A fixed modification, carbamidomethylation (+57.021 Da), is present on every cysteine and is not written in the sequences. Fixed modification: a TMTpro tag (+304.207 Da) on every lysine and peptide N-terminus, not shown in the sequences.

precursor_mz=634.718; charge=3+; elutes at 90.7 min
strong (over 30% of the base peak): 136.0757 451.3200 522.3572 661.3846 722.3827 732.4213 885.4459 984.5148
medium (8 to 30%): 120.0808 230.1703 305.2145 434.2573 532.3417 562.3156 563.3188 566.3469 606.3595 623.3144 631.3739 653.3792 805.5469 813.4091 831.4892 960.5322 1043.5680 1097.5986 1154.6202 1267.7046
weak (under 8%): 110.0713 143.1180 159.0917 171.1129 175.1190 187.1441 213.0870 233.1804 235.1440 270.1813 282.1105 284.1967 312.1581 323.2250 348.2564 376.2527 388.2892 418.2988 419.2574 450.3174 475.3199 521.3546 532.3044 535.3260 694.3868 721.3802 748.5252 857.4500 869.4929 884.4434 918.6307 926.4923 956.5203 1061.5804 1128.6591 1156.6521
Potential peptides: {"GTCVYVLGLIAK": "99%"}
Molecular formula: C75[13C]14H150N16[15N]4O22S
Calculated mass: 1901.1305 Da
Matched intensity: 56%
Cleavages seen: 9 of 11
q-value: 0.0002
Protein: RPTOR independent companion of MTOR, complex 2 (Rictor, A0A8I5ZNG4)
Protein's organism: Rattus norvegicus
Precursor neutral mass: 1901.132 Da
Stretches of unproven order: G1-C3
Explained peaks: 136.08 -> immonium Y, 143.12 -> int. LG-CO, 171.11 -> int. LG, 270.18 -> int. VLG, 284.20 -> int. LGL, 305.21 -> intact tag, 451.32 -> y1, 522.36 -> y2, 623.31 -> b3, 694.39 -> a4, 722.38 -> b4, 748.53 -> y4, 805.55 -> y5, 857.45 -> a5, 885.45 -> b5, 918.63 -> y6, 956.52 -> a6, 984.51 -> b6, 1097.60 -> b7, 1154.62 -> b8, 1267.70 -> b9

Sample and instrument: The analysed material came from Rattus norvegicus. The sample: material: hippocampus; time: young adult (8 weeks old at start); tmt mix: ethanol gavage and water gavage rats; fraction: 22. enzyme=trypsin. The spectra were recorded on Q Exactive HF.